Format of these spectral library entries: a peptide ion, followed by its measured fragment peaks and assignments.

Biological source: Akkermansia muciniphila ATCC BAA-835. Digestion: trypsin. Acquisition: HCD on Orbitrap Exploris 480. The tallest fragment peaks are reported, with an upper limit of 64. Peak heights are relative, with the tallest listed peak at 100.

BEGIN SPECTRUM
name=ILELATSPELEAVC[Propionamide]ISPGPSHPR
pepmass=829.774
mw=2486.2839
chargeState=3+
# m/e | Relative intensity | Ion
129.102 | 12 | 
173.128 | 81 | 
175.118 | 12 | y1
199.180 | 100 | a2
201.123 | 47 | 
215.139 | 20 | 
227.103 | 12 | 
227.175 | 87 | b2
243.134 | 39 | 
272.171 | 33 | y2
340.186 | 13 | int(PEL)
356.218 | 76 | b3
374.198 | 10 | y7^2
427.257 | 23 | int(LELA)
469.229 | 14 | int(PELE)
491.256 | 29 | 
562.295 | 40 | 
639.333 | 13 | int(PELEAV)
650.337 | 11 | y6
663.342 | 94 | 
747.390 | 96 | y7
762.409 | 25 | 
795.101 | 14 | 
795.423 | 13 | 
818.784 | 18 | 
824.114 | 19 | 
825.449 | 17 | 
825.699 | 23 | 
834.421 | 88 | y8
846.464 | 26 | 
852.466 | 25 | 
863.459 | 16 | 
880.447 | 38 | y16^2
880.947 | 63 | y16^2 iso1
909.823 | 23 | 
923.963 | 13 | y17^2
924.463 | 32 | 
947.508 | 34 | y9
958.518 | 11 | 
958.851 | 63 | 
974.486 | 11 | y18^2
974.985 | 42 | 
1001.517 | 16 | 
1001.866 | 87 | 
1010.004 | 14 | y19^2
1010.504 | 44 | 
1034.211 | 10 | 
1039.241 | 12 | 
1039.560 | 89 | 
1067.048 | 25 | 
1121.552 | 67 | y10
1122.557 | 71 | y21-17^2
1131.566 | 32 | 
1192.144 | 12 | 
1213.671 | 11 | 
1220.617 | 24 | y11
1221.621 | 26 | y11 iso1
1227.664 | 25 | 
1269.182 | 25 | 
1278.191 | 14 | 
1291.659 | 23 | y12
1292.659 | 27 | y12 iso1
1420.714 | 13 | 
1421.707 | 19 | 
END SPECTRUM
Probability: 0.90